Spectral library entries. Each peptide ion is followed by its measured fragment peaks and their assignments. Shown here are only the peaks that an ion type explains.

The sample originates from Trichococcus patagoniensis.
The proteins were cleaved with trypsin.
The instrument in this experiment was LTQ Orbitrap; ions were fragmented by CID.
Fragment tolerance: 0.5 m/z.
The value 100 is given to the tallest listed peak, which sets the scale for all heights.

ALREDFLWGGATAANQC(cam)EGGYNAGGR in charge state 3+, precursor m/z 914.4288
641.63	25	y12++
730.25	29	b14++
798.80	29	y16++
845.54	65	b7
855.89	96	y18++
880.24	22	y9
922.52	30	b17-H2O++
948.79	33	y19++
996.03	91	b18++
1040.26	45	y10
1079.09	48	y21++
1134.34	100	b21++
1168.41	34	y11
1191.46	38	b22++
1216.45	24	b11
1227.18	75	b23++
1255.49	33	b24++
1353.30	23	y13
Confidence in the match: 99%